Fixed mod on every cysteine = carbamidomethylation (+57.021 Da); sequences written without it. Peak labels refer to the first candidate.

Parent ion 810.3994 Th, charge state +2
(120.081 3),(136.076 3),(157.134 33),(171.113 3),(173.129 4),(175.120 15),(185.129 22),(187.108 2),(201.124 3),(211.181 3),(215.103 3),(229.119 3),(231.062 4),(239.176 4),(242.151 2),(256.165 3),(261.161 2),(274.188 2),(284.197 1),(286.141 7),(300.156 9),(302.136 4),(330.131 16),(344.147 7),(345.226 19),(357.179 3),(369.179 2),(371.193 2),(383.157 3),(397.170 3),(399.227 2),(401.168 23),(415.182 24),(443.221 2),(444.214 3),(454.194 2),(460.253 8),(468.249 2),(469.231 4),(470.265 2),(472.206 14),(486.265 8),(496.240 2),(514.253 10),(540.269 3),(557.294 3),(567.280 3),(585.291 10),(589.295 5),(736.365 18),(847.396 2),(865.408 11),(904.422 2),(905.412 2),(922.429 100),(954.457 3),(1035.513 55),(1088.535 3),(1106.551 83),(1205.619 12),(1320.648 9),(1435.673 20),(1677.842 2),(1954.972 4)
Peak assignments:
- 120.081: Imm-F
- 157.134: a2
- 171.113: internal VA
- 175.120: y1
- 185.129: b2
- 187.108: internal DV-CO
- 201.124: internal ID-CO
- 215.103: internal DV
- 229.119: internal ID
- 231.062: internal DD
- 242.151: internal ALG
- 274.188: y2
- 284.197: internal VAL
- 286.141: internal DVA
- 300.156: b3
- 330.131: internal DDV
- 344.147: internal IDD
- 345.226: y3
- 371.193: internal ALGE
- 397.170: b4-H2O
- 399.227: internal DVAL
- 401.168: internal DDVA
- 415.182: b4
- 460.253: y4
- 496.240: b5-H2O
- 514.253: b5
- 557.294: a6
- 567.280: b6-H2O
- 585.291: b6
- 589.295: y5
- 736.365: y6
- 847.396: y7-H2O
- 865.408: y7
- 904.422: y8-H2O
- 922.429: y8
- 1035.513: y9
- 1088.535: y10-H2O
- 1106.551: y10
- 1205.619: y11
- 1320.648: y12
- 1435.673: y13
Top candidate: AIDDVALGEFEDAVR
Match probability: 99%
Matched intensity: 87%; Bond coverage: 13 of 14; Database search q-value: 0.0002; From protein: Indole-3-glycerol phosphate synthase (SRIMR7_08615, A0ABY3YXV2); Observed mass: 1618.784 Da; Stretches of unproven order: A1-I2

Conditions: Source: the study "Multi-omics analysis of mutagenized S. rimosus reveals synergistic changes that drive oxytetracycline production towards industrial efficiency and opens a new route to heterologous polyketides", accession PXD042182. The specimen is from Streptomyces rimosus subsp. rimosus. Sample details: material: cells. Digested with trypsin. Instrument for these spectra: Q Exactive HF. Multiply charged fragments may be listed at their singly charged m/z, since the data were charge-deconvoluted.